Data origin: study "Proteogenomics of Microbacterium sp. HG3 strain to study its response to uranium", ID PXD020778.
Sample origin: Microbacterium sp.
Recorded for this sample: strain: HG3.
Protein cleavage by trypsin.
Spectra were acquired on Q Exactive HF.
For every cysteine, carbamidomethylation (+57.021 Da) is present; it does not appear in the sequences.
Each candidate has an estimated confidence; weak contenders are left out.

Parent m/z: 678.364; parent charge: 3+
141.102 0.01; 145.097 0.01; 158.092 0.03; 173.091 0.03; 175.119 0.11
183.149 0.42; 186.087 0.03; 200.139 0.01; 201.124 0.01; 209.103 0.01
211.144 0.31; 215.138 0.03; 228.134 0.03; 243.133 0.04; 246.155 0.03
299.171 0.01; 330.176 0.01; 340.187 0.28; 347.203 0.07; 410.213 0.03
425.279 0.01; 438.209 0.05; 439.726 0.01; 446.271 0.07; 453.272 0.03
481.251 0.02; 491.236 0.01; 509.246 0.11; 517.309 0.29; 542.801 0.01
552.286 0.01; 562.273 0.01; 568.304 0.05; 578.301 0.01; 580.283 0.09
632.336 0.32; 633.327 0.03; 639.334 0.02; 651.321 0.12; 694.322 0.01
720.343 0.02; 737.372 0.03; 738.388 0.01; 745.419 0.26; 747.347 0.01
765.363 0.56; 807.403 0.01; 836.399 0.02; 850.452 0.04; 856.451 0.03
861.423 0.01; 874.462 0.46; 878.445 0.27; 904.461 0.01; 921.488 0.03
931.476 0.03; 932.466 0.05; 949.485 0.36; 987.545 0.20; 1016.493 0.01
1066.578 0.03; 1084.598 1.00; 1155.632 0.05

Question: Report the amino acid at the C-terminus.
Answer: Arginine, R.

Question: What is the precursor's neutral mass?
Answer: From (m/z − 1.00728) × 3 we get 2032.070 Da.

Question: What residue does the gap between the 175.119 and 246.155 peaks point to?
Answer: Observed difference: 71.036. Matching residue: alanine (A). Residue mass: 71.037.

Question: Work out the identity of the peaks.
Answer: 175.12 y1 +R | 246.16 y2 +A | 347.20 y3 +T | 446.27 y4 +V | 517.31 y5 +A | 632.34 y6 +D | 745.42 y7 +I | 874.46 y8 +E | 987.55 y9 +L | 1084.60 y10 +P | 542.80 y10++ | 1155.63 y11 +A | 173.09 b2 +AT | 438.21 b4 +QH | 509.25 b5 +A | 580.28 b6 +A | 651.32 b7 +A | 765.36 b8 +N | 878.45 b9 +L | 439.73 b9++ | 949.49 b10 +A | 158.09 y1-NH3 | 330.18 y3-NH3 | 856.45 y8-H2O | 1066.58 y10-H2O | 491.24 b5-H2O | 562.27 b6-H2O | 747.35 b8-H2O | 861.42 b9-NH3 | 931.48 b10-H2O | 932.47 b10-NH3 | 145.10 a2 | 410.21 a4 | 481.25 a5 | 552.29 a6 | 737.37 a8 | 850.45 a9 | 921.49 a10 | 183.15 internal-PL-CO | 186.09 internal-AN | 200.14 internal-NL-CO | 201.12 internal-VT | 209.10 internal-HA | 211.14 internal-PL | 215.14 internal-LE-CO | 228.13 internal-NL | 243.13 internal-LE | 299.17 internal-ANL | 340.19 internal-PLE | 453.27 internal-PLEI | 639.33 internal-PLEIDA

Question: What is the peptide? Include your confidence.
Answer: ATQHAAANLAPLEIDAVTAR
Probability correct: 0.99
Next best: nothing close

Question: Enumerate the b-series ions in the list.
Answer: b2, b4, b5, b6, b7, b8, b9 and b10.

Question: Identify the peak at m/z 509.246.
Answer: The m/z 509.246 peak is b5, meaning the first 5 residues (ATQHA), charge 1+.

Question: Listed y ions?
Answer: y1, y2, y3, y4, y5, y6, y7, y8, y9, y10 and y11.